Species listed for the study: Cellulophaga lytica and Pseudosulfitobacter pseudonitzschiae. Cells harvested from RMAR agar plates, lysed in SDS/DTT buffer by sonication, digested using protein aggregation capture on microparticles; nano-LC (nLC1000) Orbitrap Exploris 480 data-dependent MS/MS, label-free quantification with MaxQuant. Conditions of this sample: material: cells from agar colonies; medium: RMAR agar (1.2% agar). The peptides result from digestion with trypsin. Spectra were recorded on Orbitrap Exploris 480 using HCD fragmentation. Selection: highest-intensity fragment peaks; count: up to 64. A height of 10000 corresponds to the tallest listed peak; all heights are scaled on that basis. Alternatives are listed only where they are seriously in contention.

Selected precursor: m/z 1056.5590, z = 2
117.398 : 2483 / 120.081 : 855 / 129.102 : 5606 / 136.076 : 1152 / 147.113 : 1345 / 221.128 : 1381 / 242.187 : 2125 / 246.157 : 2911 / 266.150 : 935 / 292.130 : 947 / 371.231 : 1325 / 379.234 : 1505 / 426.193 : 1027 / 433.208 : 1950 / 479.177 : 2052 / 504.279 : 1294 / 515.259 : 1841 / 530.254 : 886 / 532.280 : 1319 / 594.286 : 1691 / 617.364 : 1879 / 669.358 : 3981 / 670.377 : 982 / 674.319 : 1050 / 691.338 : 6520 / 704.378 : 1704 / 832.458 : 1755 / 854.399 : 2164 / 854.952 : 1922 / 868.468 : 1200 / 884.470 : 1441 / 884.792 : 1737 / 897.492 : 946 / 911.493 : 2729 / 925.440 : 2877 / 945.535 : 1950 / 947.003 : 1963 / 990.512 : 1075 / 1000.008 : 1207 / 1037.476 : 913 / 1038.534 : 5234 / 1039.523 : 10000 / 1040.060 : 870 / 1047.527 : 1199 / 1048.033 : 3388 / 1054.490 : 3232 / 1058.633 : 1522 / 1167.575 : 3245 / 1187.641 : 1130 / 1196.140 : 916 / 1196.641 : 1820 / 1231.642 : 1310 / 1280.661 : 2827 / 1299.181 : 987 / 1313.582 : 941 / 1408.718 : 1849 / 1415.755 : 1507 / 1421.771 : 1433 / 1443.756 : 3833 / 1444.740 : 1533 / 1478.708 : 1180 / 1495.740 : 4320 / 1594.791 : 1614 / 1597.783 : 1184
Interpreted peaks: none made
Best match: unidentified
Neutral mass: 2111.103 Da